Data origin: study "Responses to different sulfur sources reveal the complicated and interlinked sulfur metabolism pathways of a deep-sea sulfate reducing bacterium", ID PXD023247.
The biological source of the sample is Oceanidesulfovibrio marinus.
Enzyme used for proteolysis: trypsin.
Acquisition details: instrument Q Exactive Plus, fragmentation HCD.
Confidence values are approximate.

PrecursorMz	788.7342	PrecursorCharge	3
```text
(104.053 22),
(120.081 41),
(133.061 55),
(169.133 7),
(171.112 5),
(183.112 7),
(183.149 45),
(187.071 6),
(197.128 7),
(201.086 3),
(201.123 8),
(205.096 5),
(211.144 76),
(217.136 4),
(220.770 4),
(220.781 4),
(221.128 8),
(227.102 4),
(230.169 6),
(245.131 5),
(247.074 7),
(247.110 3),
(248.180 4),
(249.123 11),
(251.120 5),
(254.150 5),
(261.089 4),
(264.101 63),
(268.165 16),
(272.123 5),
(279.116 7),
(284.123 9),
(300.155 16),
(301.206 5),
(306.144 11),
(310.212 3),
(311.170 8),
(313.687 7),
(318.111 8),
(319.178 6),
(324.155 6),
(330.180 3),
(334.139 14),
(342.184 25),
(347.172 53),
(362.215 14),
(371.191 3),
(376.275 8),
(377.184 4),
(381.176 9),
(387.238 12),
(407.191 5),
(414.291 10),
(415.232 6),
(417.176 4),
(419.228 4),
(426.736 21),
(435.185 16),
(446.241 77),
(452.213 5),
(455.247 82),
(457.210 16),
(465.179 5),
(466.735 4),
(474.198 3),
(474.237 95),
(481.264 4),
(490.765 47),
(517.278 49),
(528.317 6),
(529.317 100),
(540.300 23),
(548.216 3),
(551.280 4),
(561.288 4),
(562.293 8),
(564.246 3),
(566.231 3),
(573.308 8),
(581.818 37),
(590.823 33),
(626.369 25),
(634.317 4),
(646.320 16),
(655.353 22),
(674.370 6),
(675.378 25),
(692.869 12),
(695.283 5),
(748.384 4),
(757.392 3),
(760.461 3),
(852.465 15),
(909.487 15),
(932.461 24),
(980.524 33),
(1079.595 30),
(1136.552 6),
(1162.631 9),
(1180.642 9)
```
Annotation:
104.053	immonium M
120.081	immonium F
133.061	y1
230.169	cleaved tag
247.074	y2-NH3
264.101	y2
284.123	int(PEG)
301.206	b1
306.144	int(TFG)
310.212	int(VPL)
318.111	int(GEM)
324.155	int(PPE)
334.139	int(FGE)
342.184	int(PLM)
377.184	y3
381.176	int(PPEG)
414.291	b2
419.228	int(AVTF)
435.185	int(TFGE)
452.213	int(PPEGA)
457.210	y4-NH3
465.179	int(FGEM)
474.237	y4
529.317	b3
551.280	int(PPEGAV)
573.308	y5
626.369	b4
852.465	b6
909.487	b7
980.524	b8
1079.595	b9
1162.631	b10-H2O
1180.642	b10
Best match: [+229.1629]-AIDPPEGAVTFGEMFVPLMN
Estimated confidence: firm
Molecular formula: C105[13C]4H167N22[15N]O31S2
Error: +2.7 ppm
Explained intensity: 42%
From protein: Formate dehydrogenase-N subunit alpha (fdnG, A0ABX6NIA5)
Residues: 629-648
Protein's organism: Oceanidesulfovibrio marinus
Neutral mass: 2363.181 Da
Specificity: one end was not made by the enzyme
Order not fixed by the main ion series: P5-E6, F11-F15